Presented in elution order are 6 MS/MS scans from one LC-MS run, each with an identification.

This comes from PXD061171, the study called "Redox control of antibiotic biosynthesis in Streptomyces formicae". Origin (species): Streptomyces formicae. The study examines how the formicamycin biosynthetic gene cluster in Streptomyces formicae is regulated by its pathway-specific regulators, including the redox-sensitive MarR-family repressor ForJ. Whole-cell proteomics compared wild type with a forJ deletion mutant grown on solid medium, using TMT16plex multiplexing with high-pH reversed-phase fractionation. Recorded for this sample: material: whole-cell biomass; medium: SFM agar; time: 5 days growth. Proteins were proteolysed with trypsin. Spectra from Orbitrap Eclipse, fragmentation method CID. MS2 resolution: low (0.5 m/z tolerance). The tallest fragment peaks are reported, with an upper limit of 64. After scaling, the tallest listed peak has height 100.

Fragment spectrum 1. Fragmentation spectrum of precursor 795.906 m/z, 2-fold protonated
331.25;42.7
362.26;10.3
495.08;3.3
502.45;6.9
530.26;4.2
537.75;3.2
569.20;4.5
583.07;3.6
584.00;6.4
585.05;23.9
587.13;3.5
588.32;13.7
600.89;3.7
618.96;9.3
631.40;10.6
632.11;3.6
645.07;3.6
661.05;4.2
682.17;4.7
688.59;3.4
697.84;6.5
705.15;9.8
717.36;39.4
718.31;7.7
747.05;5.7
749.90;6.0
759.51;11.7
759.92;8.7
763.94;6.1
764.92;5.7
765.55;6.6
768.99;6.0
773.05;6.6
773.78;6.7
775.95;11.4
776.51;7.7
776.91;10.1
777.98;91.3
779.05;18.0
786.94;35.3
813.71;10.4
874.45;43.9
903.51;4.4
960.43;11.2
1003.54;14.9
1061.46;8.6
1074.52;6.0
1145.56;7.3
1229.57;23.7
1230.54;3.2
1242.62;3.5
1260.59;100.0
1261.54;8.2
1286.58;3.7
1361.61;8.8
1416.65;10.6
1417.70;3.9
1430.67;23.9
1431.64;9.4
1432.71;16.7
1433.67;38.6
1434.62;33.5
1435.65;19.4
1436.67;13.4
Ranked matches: {"[+304.2071]-GPATGADEAADGVR": "secure"}
Elemental formula: C59[13C]7H108N18[15N]2O25; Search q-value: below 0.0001
Annotated peaks:
331.25;42.7 y3+
362.26;10.3 b1+
495.08;3.3 unknown
502.45;6.9 a3+
530.26;4.2 b3+
537.75;3.2 unknown
569.20;4.5 unknown
583.07;3.6 unknown
584.00;6.4 unknown
585.05;23.9 unknown
587.13;3.5 unknown
588.32;13.7 y6+
600.89;3.7 unknown
618.96;9.3 unknown
631.40;10.6 b4+
632.11;3.6 unknown
645.07;3.6 unknown
661.05;4.2 unknown
682.17;4.7 unknown
688.59;3.4 unknown
697.84;6.5 unknown
705.15;9.8 unknown
717.36;39.4 y7+
718.31;7.7 y7+ M+1
747.05;5.7 unknown
749.90;6.0 unknown
759.51;11.7 b6+
759.92;8.7 unknown
763.94;6.1 unknown
764.92;5.7 unknown
765.55;6.6 unknown
768.99;6.0 unknown
773.05;6.6 unknown
773.78;6.7 unknown
775.95;11.4 unknown
776.51;7.7 unknown
776.91;10.1 unknown
777.98;91.3 unknown
779.05;18.0 unknown
786.94;35.3 precursor-H2O++
813.71;10.4 unknown
874.45;43.9 b7+
903.51;4.4 y9+
960.43;11.2 y10+
1003.54;14.9 b8+
1061.46;8.6 y11+
1074.52;6.0 b9+
1145.56;7.3 b10+
1229.57;23.7 y13+
1230.54;3.2 y13+ M+1
1242.62;3.5 b11-H2O+
1260.59;100.0 b11+
1261.54;8.2 b11+ M+1
1286.58;3.7 unknown
1361.61;8.8 unknown
1416.65;10.6 b13+
1417.70;3.9 b13+ M+1
1430.67;23.9 unknown
1431.64;9.4 unknown
1432.71;16.7 unknown
1433.67;38.6 unknown
1434.62;33.5 unknown
1435.65;19.4 unknown
1436.67;13.4 unknown

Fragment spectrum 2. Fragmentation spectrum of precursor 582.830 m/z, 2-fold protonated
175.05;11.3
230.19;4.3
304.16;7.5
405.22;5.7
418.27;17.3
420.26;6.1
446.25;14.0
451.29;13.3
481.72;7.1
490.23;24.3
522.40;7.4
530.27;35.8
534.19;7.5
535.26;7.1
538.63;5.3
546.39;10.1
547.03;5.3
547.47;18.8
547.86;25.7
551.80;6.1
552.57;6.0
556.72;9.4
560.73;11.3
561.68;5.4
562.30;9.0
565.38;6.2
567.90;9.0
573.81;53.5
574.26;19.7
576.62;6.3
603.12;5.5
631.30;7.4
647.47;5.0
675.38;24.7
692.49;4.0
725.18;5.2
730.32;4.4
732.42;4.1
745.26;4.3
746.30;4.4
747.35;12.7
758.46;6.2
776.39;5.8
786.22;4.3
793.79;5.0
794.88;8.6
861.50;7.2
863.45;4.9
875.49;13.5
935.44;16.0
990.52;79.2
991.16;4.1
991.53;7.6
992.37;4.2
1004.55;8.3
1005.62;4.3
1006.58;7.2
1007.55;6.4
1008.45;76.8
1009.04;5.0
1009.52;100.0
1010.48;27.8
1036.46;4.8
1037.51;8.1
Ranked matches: {"[+304.2071]-IQETVDR": "probable"}
Elemental formula: C43[13C]7H86N12[15N]2O17; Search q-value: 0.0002
Annotated peaks:
175.05;11.3 y1+
230.19;4.3 unknown
304.16;7.5 unknown
405.22;5.7 unknown
418.27;17.3 b1+
420.26;6.1 unknown
446.25;14.0 unknown
451.29;13.3 unknown
481.72;7.1 unknown
490.23;24.3 y4+
522.40;7.4 unknown
530.27;35.8 unknown
534.19;7.5 unknown
535.26;7.1 unknown
538.63;5.3 unknown
546.39;10.1 b2+
547.03;5.3 unknown
547.47;18.8 unknown
547.86;25.7 unknown
551.80;6.1 unknown
552.57;6.0 unknown
556.72;9.4 unknown
560.73;11.3 unknown
561.68;5.4 unknown
562.30;9.0 unknown
565.38;6.2 unknown
567.90;9.0 unknown
573.81;53.5 precursor-H2O++
574.26;19.7 unknown
576.62;6.3 unknown
603.12;5.5 unknown
631.30;7.4 unknown
647.47;5.0 a3+
675.38;24.7 b3+
692.49;4.0 unknown
725.18;5.2 unknown
730.32;4.4 y6-NH3+
732.42;4.1 unknown
745.26;4.3 unknown
746.30;4.4 unknown
747.35;12.7 y6+
758.46;6.2 b4-H2O+
776.39;5.8 b4+
786.22;4.3 unknown
793.79;5.0 unknown
794.88;8.6 unknown
861.50;7.2 unknown
863.45;4.9 unknown
875.49;13.5 b5+
935.44;16.0 unknown
990.52;79.2 b6+
991.16;4.1 unknown
991.53;7.6 unknown
992.37;4.2 unknown
1004.55;8.3 unknown
1005.62;4.3 unknown
1006.58;7.2 unknown
1007.55;6.4 unknown
1008.45;76.8 unknown
1009.04;5.0 unknown
1009.52;100.0 unknown
1010.48;27.8 unknown
1036.46;4.8 unknown
1037.51;8.1 unknown

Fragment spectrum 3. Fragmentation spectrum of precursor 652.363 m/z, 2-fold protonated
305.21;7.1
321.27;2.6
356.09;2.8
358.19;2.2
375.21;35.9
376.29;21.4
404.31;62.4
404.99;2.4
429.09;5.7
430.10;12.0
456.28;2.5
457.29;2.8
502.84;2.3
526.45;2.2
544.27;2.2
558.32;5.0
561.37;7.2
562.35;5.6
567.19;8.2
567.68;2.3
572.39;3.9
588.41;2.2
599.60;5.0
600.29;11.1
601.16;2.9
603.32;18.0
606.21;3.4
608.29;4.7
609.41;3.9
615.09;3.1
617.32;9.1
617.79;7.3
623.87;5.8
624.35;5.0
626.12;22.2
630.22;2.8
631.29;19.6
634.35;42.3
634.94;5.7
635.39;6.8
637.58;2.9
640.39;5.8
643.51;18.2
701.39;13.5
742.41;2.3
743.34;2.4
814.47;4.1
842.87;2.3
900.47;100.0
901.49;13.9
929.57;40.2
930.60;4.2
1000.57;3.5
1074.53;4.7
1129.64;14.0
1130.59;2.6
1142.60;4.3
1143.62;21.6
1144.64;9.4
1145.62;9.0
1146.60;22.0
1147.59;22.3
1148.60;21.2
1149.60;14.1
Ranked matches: {"[+304.2071]-VPAELDAER": "secure"}
Elemental formula: C50[13C]7H95N13[15N]2O19; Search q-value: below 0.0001
Annotated peaks:
305.21;7.1 unknown
321.27;2.6 unknown
356.09;2.8 unknown
358.19;2.2 y3-NH3+
375.21;35.9 y3+
376.29;21.4 unknown
404.31;62.4 b1+
404.99;2.4 unknown
429.09;5.7 unknown
430.10;12.0 unknown
456.28;2.5 unknown
457.29;2.8 unknown
502.84;2.3 unknown
526.45;2.2 unknown
544.27;2.2 unknown
558.32;5.0 unknown
561.37;7.2 unknown
562.35;5.6 unknown
567.19;8.2 unknown
567.68;2.3 unknown
572.39;3.9 b3+
588.41;2.2 unknown
599.60;5.0 unknown
600.29;11.1 unknown
601.16;2.9 unknown
603.32;18.0 y5+
606.21;3.4 unknown
608.29;4.7 unknown
609.41;3.9 unknown
615.09;3.1 unknown
617.32;9.1 unknown
617.79;7.3 unknown
623.87;5.8 unknown
624.35;5.0 unknown
626.12;22.2 unknown
630.22;2.8 unknown
631.29;19.6 unknown
634.35;42.3 unknown
634.94;5.7 unknown
635.39;6.8 unknown
637.58;2.9 unknown
640.39;5.8 unknown
643.51;18.2 precursor-H2O++
701.39;13.5 b4+
742.41;2.3 unknown
743.34;2.4 unknown
814.47;4.1 b5+
842.87;2.3 unknown
900.47;100.0 y8+
901.49;13.9 y8+ M+1
929.57;40.2 b6+
930.60;4.2 b6+ M+1
1000.57;3.5 b7+
1074.53;4.7 unknown
1129.64;14.0 b8+
1130.59;2.6 b8+ M+1
1142.60;4.3 unknown
1143.62;21.6 unknown
1144.64;9.4 unknown
1145.62;9.0 unknown
1146.60;22.0 unknown
1147.59;22.3 unknown
1148.60;21.2 unknown
1149.60;14.1 unknown

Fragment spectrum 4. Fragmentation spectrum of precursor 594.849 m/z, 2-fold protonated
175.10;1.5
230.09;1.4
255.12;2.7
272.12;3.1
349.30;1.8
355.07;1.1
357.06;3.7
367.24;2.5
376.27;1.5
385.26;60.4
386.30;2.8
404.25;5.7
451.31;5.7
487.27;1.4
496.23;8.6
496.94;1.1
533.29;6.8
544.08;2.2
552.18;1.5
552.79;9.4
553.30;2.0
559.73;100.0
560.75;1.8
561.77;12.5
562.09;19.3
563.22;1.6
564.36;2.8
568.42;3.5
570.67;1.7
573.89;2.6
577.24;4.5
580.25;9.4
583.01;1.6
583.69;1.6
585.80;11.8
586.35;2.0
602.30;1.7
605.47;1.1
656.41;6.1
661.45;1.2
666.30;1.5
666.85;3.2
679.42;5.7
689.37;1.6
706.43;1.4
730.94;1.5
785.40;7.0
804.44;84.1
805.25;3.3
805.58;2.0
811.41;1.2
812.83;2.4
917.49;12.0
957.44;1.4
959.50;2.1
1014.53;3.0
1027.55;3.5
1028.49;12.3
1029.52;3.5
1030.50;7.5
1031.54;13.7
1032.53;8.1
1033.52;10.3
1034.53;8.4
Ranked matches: {"[+304.2071]-VEGVDLPR": "secure"}
Elemental formula: C46[13C]7H90N12[15N]2O16; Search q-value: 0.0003
Annotated peaks:
175.10;1.5 y1+
230.09;1.4 unknown
255.12;2.7 y2-NH3+
272.12;3.1 y2+
349.30;1.8 unknown
355.07;1.1 unknown
357.06;3.7 unknown
367.24;2.5 y3-H2O+
376.27;1.5 unknown
385.26;60.4 y3+
386.30;2.8 y3+ M+1
404.25;5.7 b1+
451.31;5.7 unknown
487.27;1.4 unknown
496.23;8.6 unknown
496.94;1.1 unknown
533.29;6.8 b2+
544.08;2.2 unknown
552.18;1.5 unknown
552.79;9.4 unknown
553.30;2.0 unknown
559.73;100.0 unknown
560.75;1.8 unknown
561.77;12.5 unknown
562.09;19.3 unknown
563.22;1.6 unknown
564.36;2.8 unknown
568.42;3.5 unknown
570.67;1.7 unknown
573.89;2.6 unknown
577.24;4.5 unknown
580.25;9.4 unknown
583.01;1.6 unknown
583.69;1.6 unknown
585.80;11.8 precursor-H2O++
586.35;2.0 unknown
602.30;1.7 unknown
605.47;1.1 unknown
656.41;6.1 y6+
661.45;1.2 unknown
666.30;1.5 unknown
666.85;3.2 unknown
679.42;5.7 unknown
689.37;1.6 b4+
706.43;1.4 unknown
730.94;1.5 unknown
785.40;7.0 y7+
804.44;84.1 b5+
805.25;3.3 b5+ M+1
805.58;2.0 unknown
811.41;1.2 unknown
812.83;2.4 unknown
917.49;12.0 b6+
957.44;1.4 unknown
959.50;2.1 unknown
1014.53;3.0 b7+
1027.55;3.5 unknown
1028.49;12.3 unknown
1029.52;3.5 unknown
1030.50;7.5 unknown
1031.54;13.7 unknown
1032.53;8.1 unknown
1033.52;10.3 unknown
1034.53;8.4 unknown

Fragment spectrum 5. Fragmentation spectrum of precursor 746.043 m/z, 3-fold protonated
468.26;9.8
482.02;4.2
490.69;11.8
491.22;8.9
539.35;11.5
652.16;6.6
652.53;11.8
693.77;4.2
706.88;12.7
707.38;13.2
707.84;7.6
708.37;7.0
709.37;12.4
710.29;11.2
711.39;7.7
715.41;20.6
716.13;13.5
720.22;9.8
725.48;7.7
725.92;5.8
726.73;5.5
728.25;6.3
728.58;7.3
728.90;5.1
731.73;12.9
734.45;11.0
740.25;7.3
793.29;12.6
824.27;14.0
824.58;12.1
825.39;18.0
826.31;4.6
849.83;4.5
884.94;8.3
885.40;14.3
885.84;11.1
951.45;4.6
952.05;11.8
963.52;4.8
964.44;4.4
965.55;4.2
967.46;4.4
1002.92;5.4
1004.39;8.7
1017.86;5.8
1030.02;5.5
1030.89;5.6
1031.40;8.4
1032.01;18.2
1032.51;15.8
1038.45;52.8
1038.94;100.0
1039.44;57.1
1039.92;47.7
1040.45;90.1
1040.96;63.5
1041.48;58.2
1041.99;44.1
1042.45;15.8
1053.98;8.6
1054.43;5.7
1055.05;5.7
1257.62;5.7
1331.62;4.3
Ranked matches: {"[+304.2071]-YALGPTGYERPGTSFC[+57.0215]R": "secure"}
Elemental formula: C93[13C]7H151N25[15N]2O29S; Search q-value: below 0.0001
Annotated peaks:
468.26;9.8 b1+
482.02;4.2 unknown
490.69;11.8 y8++
491.22;8.9 unknown
539.35;11.5 b2+
652.16;6.6 unknown
652.53;11.8 b3+
693.77;4.2 unknown
706.88;12.7 b10++ or y12-H2O++
707.38;13.2 unknown
707.84;7.6 unknown
708.37;7.0 unknown
709.37;12.4 b4+ or y6-H2O+
710.29;11.2 unknown
711.39;7.7 unknown
715.41;20.6 unknown
716.13;13.5 y12++
720.22;9.8 unknown
725.48;7.7 unknown
725.92;5.8 unknown
726.73;5.5 unknown
728.25;6.3 unknown
728.58;7.3 unknown
728.90;5.1 unknown
731.73;12.9 unknown
734.45;11.0 unknown
740.25;7.3 precursor-H2O+++
793.29;12.6 y14++
824.27;14.0 y7+
824.58;12.1 unknown
825.39;18.0 b13-H2O++
826.31;4.6 unknown
849.83;4.5 unknown
884.94;8.3 unknown
885.40;14.3 y16++
885.84;11.1 unknown
951.45;4.6 b15++
952.05;11.8 unknown
963.52;4.8 y8-NH3+
964.44;4.4 unknown
965.55;4.2 unknown
967.46;4.4 unknown
1002.92;5.4 unknown
1004.39;8.7 unknown
1017.86;5.8 unknown
1030.02;5.5 unknown
1030.89;5.6 unknown
1031.40;8.4 b16++
1032.01;18.2 unknown
1032.51;15.8 unknown
1038.45;52.8 unknown
1038.94;100.0 unknown
1039.44;57.1 unknown
1039.92;47.7 unknown
1040.45;90.1 unknown
1040.96;63.5 unknown
1041.48;58.2 unknown
1041.99;44.1 unknown
1042.45;15.8 unknown
1053.98;8.6 unknown
1054.43;5.7 unknown
1055.05;5.7 unknown
1257.62;5.7 unknown
1331.62;4.3 unknown

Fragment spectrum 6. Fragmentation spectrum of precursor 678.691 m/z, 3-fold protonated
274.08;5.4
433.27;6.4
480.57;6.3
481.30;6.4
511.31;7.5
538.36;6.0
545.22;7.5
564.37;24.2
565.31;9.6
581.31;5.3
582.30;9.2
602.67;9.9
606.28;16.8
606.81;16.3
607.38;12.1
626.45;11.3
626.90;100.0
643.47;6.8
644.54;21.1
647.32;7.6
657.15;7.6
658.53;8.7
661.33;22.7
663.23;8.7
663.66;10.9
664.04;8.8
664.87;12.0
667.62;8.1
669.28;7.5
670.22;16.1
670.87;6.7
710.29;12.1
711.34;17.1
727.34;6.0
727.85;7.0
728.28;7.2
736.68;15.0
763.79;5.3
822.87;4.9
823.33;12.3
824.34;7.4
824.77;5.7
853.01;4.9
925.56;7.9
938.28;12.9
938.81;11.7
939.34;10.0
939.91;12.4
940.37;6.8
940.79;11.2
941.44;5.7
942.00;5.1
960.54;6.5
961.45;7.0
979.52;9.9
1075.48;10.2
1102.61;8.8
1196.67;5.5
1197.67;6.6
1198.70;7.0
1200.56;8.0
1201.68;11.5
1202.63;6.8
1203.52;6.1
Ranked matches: {"[+304.2071]-STAPGLNEHLEAFTSR": "secure"}
Elemental formula: C82[13C]7H141N23[15N]2O29; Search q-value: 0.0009
Annotated peaks:
274.08;5.4 unknown
433.27;6.4 unknown
480.57;6.3 unknown
481.30;6.4 unknown
511.31;7.5 unknown
538.36;6.0 unknown
545.22;7.5 y9++
564.37;24.2 b3+
565.31;9.6 b3+ M+1
581.31;5.3 y5+
582.30;9.2 unknown
602.67;9.9 y10++
606.28;16.8 b9++
606.81;16.3 unknown
607.38;12.1 unknown
626.45;11.3 unknown
626.90;100.0 unknown
643.47;6.8 unknown
644.54;21.1 unknown
647.32;7.6 unknown
657.15;7.6 unknown
658.53;8.7 unknown
661.33;22.7 b4+
663.23;8.7 b10++
663.66;10.9 unknown
664.04;8.8 unknown
664.87;12.0 unknown
667.62;8.1 unknown
669.28;7.5 unknown
670.22;16.1 unknown
670.87;6.7 unknown
710.29;12.1 y6+
711.34;17.1 unknown
727.34;6.0 unknown
727.85;7.0 unknown
728.28;7.2 unknown
736.68;15.0 unknown
763.79;5.3 unknown
822.87;4.9 unknown
823.33;12.3 y7+
824.34;7.4 y7+ M+1
824.77;5.7 unknown
853.01;4.9 unknown
925.56;7.9 unknown
938.28;12.9 unknown
938.81;11.7 unknown
939.34;10.0 unknown
939.91;12.4 unknown
940.37;6.8 unknown
940.79;11.2 unknown
941.44;5.7 unknown
942.00;5.1 unknown
960.54;6.5 y8+
961.45;7.0 unknown
979.52;9.9 unknown
1075.48;10.2 unknown
1102.61;8.8 unknown
1196.67;5.5 unknown
1197.67;6.6 unknown
1198.70;7.0 unknown
1200.56;8.0 unknown
1201.68;11.5 unknown
1202.63;6.8 unknown
1203.52;6.1 unknown